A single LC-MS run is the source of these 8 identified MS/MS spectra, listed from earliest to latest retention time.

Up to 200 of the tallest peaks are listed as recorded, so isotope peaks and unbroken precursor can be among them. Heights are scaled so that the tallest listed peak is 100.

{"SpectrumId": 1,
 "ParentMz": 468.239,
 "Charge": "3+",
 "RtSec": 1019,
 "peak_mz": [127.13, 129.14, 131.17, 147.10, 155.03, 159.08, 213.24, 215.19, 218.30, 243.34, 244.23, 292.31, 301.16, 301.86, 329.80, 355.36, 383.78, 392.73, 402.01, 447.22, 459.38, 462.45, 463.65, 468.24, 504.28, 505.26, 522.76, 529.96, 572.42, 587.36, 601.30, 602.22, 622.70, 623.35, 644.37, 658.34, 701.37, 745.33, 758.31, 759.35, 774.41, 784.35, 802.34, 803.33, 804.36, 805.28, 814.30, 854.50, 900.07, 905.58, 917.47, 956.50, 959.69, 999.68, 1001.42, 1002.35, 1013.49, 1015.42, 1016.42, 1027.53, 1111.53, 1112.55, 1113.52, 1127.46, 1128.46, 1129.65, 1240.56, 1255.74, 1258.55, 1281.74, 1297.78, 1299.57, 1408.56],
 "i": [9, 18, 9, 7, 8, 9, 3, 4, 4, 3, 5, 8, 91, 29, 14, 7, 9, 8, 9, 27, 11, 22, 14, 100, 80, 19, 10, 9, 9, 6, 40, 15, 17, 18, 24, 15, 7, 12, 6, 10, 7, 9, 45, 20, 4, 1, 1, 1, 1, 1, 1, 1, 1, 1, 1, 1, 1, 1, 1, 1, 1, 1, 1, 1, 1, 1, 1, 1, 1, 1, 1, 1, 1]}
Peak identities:
447.22	y4
504.28	y5
601.30	y6
301.16	y6²⁺
658.34	y7
329.80	y7²⁺
759.35	y8
622.70	y12²⁺
159.08	b2
644.37	b6
745.33	b7
802.34	b8
956.50	b10
1013.49	b11
215.19	y4-H2O²⁺
784.35	b8-H2O
392.73	b8-H2O²⁺
131.17	a2
218.30	a3
774.41	a8
462.45	precursor-H2O³⁺
505.26	y5 iso1
602.22	y6 iso1
803.33	b8 iso1
Matches:
#1 GTSRLETGPGGTNR, 0.99
Chemical formula: C55H95N21O22
Source protein: NHS-like protein 2 (Nhsl2, B1AXH1)
Position in protein: 479-492
Organism: Mus musculus
Stretches of unproven order: G1-T2, S3-E6, T12-R14

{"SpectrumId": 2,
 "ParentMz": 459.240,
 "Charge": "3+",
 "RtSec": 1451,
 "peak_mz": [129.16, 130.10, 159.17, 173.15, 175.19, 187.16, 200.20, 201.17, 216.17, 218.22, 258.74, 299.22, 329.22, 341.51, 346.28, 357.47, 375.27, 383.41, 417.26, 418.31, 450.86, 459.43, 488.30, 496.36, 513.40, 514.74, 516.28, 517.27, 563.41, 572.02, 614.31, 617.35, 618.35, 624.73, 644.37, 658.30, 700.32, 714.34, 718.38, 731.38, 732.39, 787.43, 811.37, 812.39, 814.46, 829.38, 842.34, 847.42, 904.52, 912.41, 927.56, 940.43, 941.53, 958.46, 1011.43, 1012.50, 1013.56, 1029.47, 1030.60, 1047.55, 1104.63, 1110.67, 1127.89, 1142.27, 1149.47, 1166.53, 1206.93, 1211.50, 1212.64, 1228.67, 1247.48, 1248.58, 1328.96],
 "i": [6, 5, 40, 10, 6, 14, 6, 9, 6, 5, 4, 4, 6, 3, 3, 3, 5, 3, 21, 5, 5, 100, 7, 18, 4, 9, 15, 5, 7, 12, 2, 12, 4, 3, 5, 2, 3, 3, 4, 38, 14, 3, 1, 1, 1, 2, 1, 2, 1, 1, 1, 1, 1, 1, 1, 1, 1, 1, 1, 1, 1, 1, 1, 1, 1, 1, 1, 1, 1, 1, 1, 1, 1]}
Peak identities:
218.22	y2
346.28	y3
417.26	y4
516.28	y5
258.74	y5²⁺
617.35	y6
718.38	y7
847.42	y8
1047.55	y10
201.17	b2
329.22	b3
658.30	b6
129.16	y1-H2O
200.20	y2-H2O
700.32	y7-H2O
829.38	y8-H2O
1029.47	y10-H2O
842.34	b8-H2O
173.15	a2
418.31	y4 iso1
517.27	y5 iso1
618.35	y6 iso1
Matches:
#1 LSQAEETTVAQAK, 0.99
Chemical formula: C57H98N16O23
Source protein: A-kinase anchor protein 5 (Akap5, D3YVF0)
Position in protein: 348-360
Organism: Mus musculus
Stretches of unproven order: L1-S2, A4-E5, A12-K13

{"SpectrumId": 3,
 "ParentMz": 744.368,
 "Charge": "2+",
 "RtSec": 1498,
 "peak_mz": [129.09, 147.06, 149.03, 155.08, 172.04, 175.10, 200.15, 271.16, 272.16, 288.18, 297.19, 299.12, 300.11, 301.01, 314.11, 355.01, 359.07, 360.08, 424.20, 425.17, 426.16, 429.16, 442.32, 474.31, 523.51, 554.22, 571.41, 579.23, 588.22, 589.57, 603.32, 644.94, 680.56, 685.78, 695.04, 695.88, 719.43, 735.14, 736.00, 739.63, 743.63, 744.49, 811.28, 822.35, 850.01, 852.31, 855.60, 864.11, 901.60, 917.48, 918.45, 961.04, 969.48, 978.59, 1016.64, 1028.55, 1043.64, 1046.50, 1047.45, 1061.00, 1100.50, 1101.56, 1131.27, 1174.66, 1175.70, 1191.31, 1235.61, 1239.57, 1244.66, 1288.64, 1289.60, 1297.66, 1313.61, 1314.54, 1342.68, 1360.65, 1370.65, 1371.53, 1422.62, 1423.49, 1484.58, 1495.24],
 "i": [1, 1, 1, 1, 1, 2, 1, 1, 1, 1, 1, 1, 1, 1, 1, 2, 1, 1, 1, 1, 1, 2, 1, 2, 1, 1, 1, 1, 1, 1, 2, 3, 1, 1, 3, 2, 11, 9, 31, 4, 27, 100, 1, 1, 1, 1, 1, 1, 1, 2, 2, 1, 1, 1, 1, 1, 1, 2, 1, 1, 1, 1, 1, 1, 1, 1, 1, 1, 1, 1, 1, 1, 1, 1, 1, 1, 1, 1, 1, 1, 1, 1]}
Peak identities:
175.10	y1
288.18	y2
474.31	y3
603.32	y4
917.48	y7
1046.50	y8
1174.66	y9
1288.64	y10
644.94	y10²⁺
680.56	y11²⁺
200.15	b2
314.11	b3
571.41	b5
1313.61	b11
271.16	y2-NH3
297.19	b3-NH3
425.17	b4-NH3
554.22	b5-NH3
172.04	a2
735.14	precursor-H2O²⁺
1047.45	y8 iso1
1175.70	y9 iso1
1289.60	y10 iso1
1314.54	b11 iso1
Matches:
#1 QANQEEGKEWLR, 0.99
Chemical formula: C63H98N20O22
Source protein: Neuron navigator 3 (Nav3, Q80TN7)
Position in protein: 1437-1448
Organism: Mus musculus
Stretches of unproven order: E6-K8

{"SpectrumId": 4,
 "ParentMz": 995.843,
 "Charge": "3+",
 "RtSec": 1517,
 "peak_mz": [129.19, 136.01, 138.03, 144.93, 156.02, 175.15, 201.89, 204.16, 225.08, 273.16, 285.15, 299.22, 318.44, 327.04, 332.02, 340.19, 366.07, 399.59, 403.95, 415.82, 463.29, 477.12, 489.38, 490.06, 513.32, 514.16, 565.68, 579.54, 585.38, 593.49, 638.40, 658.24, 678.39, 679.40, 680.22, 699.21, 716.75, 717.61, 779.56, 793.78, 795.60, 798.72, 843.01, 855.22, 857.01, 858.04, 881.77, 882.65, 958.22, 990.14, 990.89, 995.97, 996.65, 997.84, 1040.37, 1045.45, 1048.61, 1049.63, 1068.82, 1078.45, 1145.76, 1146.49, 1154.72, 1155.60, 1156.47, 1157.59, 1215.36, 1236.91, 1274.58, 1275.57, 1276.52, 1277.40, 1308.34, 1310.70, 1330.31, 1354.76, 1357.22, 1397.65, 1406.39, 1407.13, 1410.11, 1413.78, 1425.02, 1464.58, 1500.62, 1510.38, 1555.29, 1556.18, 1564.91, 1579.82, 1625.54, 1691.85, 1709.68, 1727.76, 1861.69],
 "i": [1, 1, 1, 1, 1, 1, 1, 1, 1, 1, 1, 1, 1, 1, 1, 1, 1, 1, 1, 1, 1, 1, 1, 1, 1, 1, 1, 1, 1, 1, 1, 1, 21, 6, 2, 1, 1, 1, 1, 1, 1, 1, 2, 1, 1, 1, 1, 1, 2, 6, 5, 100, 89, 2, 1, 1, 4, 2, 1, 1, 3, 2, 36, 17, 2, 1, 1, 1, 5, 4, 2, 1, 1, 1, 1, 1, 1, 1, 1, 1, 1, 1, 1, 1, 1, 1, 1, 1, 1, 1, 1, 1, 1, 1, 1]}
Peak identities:
175.15	y1
678.39	y6
855.22	b17²⁺
1048.61	b21²⁺
1154.72	b23²⁺
1145.76	b23-H2O²⁺
990.14	precursor-H2O³⁺
679.40	y6 iso1
Matches:
#1 TAPSRPTSTVSGQTSNHSGNKPDPPPVLR, 0.90
Chemical formula: C125H205N41O44
Source protein: Ensconsin (Map7, O88735)
Position in protein: 34-62
Organism: Mus musculus
Stretches of unproven order: T1-H17, S18-K21, P22-D23, P24-L28

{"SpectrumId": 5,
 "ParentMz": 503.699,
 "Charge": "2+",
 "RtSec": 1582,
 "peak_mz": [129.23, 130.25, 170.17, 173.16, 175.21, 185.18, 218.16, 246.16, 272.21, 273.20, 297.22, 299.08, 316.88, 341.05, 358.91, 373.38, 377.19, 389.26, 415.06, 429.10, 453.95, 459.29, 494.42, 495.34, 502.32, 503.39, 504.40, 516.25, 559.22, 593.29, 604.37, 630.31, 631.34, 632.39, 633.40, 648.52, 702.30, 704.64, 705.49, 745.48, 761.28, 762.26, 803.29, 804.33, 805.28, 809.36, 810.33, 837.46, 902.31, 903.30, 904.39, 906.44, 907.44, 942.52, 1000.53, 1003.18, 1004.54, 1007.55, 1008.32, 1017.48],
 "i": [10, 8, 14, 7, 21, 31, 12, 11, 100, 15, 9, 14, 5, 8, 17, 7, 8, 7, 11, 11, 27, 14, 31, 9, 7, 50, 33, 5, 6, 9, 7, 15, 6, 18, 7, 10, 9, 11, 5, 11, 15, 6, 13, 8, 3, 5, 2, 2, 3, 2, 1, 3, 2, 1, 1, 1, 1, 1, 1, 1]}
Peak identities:
175.21	y1
246.16	y2
630.31	y6
377.19	b4
761.28	b8
494.42	precursor-H2O²⁺
631.34	y6 iso1
762.26	b8 iso1
Matches:
#1 ESCGDGPDAR, 0.85
#2 other, 0.15
Chemical formula: C37H59N13O18S
Source protein: Kinesin-like protein KIF27 (Kif27, Q7M6Z4)
Position in protein: 565-574
Organism: Mus musculus
Stretches of unproven order: E1-G4, D5-D8

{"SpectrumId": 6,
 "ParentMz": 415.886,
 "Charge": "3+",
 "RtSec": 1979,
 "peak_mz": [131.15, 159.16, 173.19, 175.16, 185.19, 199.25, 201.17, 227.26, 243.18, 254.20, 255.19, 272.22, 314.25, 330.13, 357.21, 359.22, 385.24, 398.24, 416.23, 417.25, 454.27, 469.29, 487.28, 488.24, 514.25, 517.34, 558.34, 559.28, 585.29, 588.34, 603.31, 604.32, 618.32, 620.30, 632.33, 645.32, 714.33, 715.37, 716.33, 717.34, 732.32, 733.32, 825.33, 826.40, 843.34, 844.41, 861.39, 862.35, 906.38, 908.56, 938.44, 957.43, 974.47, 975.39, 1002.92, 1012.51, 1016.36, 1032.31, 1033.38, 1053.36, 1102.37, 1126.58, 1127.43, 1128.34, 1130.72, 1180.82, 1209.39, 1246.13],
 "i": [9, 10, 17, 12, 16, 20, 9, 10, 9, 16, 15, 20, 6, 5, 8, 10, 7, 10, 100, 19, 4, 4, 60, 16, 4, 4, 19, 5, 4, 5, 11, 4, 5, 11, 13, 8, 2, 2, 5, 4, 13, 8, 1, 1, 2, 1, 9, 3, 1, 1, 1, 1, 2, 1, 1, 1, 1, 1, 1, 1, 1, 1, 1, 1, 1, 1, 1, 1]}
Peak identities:
175.16	y1
359.22	y3
487.28	y5
558.34	y6
645.32	y7
732.32	y8
861.39	y9
159.16	b2
385.24	b4
514.25	b5
398.24	y4-H2O
469.29	y5-H2O
314.25	y7-H2O²⁺
714.33	y8-H2O
843.34	y9-H2O
131.15	a2
254.20	b3-H2O or y2-H2O
272.22	y2 or b3
488.24	y5 iso1
559.28	y6 iso1
733.32	y8 iso1
844.41	y9-H2O iso1
862.35	y9 iso1
Matches:
#1 ASLLESSAAGSPR, 0.99
Chemical formula: C51H88N16O20
Source protein: A-kinase anchor protein 5 (Akap5, D3YVF0)
Position in protein: 241-253
Organism: Mus musculus
Stretches of unproven order: A1-S2, A9-G10, S11-P12

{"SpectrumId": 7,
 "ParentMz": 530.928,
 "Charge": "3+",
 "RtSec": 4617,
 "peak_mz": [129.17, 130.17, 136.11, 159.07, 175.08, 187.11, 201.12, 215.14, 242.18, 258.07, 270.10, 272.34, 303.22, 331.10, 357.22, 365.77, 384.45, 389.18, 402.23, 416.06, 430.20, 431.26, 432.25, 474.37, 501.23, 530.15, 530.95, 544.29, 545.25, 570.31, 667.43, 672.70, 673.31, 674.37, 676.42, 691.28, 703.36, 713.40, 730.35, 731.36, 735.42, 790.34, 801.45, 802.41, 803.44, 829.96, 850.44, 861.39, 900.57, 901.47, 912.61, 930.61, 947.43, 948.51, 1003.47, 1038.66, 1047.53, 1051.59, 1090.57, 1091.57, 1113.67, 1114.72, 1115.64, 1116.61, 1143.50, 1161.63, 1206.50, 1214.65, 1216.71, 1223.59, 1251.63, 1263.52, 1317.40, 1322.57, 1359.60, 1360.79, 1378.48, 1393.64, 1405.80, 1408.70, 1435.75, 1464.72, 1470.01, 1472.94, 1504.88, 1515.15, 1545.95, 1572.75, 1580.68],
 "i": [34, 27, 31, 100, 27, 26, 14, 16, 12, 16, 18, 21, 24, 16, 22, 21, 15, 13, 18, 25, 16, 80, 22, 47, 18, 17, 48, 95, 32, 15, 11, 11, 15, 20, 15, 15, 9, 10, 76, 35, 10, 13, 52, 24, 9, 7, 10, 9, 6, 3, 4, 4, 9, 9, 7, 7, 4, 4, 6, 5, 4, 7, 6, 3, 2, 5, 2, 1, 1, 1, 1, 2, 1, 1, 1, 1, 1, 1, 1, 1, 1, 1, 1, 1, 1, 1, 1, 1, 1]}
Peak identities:
175.08	y1
303.22	y2
431.26	y3
544.29	y4
730.35	y5
365.77	y5²⁺
801.45	y6
900.57	y7
1003.47	y8
1090.57	y9
1161.63	y10
331.10	b4
430.20	b5
501.23	b6
691.28	b8
790.34	b9
861.39	b10
1047.53	b11
713.40	y5-NH3
570.31	b7-H2O
673.31	b8-H2O
402.23	a5
432.25	y3 iso1
545.25	y4 iso1
731.36	y5 iso1
802.41	y6 iso1
901.47	y7 iso1
1091.57	y9 iso1
Matches:
#1 ASGDVASCVAWLQQR, 0.99
Chemical formula: C67H107N21O22S
Source protein: Spermatogenesis-associated protein 2-like protein (Spata2l, Q8BNN1)
Position in protein: 188-202
Organism: Mus musculus
Stretches of unproven order: A1-D4

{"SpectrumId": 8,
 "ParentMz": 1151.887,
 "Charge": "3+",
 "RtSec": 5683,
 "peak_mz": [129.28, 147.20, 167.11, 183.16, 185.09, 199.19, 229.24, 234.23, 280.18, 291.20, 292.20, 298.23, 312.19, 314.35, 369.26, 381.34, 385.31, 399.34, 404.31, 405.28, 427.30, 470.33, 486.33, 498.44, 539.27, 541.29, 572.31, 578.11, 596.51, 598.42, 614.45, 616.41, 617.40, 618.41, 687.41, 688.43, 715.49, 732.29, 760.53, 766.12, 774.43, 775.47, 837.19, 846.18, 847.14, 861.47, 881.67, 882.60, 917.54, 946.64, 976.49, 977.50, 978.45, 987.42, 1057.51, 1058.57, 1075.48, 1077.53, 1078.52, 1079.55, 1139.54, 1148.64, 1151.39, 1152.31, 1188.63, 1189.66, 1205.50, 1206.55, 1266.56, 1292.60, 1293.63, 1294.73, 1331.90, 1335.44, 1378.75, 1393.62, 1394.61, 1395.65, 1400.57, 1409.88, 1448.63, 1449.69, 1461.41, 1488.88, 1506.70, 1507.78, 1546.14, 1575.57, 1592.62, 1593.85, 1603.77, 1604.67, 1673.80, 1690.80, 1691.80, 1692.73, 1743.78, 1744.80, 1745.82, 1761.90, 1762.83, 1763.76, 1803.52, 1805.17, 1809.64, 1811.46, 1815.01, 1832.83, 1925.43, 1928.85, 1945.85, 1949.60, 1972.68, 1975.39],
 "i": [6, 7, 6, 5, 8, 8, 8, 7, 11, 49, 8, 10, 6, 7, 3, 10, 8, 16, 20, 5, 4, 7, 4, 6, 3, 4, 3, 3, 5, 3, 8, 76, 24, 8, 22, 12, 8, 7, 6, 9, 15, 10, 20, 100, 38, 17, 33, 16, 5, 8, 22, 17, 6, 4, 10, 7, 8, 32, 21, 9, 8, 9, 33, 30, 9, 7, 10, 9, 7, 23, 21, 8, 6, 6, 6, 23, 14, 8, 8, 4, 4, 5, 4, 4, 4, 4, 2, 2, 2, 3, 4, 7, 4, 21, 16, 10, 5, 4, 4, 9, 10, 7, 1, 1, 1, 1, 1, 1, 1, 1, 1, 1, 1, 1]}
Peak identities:
147.20	y1
234.23	y2
291.20	y3
404.31	y4
616.41	y6
687.41	y7
774.43	y8
861.47	y9
976.49	y10
1077.53	y11
539.27	y11²⁺
1205.50	y12
1292.60	y13
1393.62	y14
1506.70	y15
1690.80	y17
846.18	y17²⁺
1761.90	y18
881.67	y18²⁺
1832.83	y19
1335.44	y28²⁺
314.35	b3
427.30	b4
498.44	b5
598.42	y6-H2O
1673.80	y17-NH3
1603.77	b17-H2O
199.19	a2
399.34	a4
470.33	a5
405.28	y4 iso1
617.40	y6 iso1
977.50	y10 iso1
1078.52	y11 iso1
1206.55	y12 iso1
1293.63	y13 iso1
1394.61	y14 iso1
1507.78	y15 iso1
1691.80	y17 iso1
1762.83	y18 iso1
Matches:
#1 ILSLACSPNGASFVCSAAAPSLTSQTDSSAPDIGSK, 0.99
Chemical formula: C145H237N39O54S2
Source protein: WD repeat-containing protein 91 (Wdr91, Q7TMQ7)
Position in protein: 499-534
Organism: Mus musculus
Stretches of unproven order: I1-S3, C6-P8, N9-A17, P20-S21, P31-D32

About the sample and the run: Biological source: Mus musculus. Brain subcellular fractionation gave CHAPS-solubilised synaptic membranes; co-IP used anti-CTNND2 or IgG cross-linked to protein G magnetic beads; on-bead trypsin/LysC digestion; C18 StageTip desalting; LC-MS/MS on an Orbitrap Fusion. Sample conditions: strain: Swiss; material: brain synaptic membrane fraction; time: postnatal day 15. Digestion was done with trypsin. Setup: Orbitrap Fusion, HCD. MS2 resolution: low (0.5 m/z tolerance).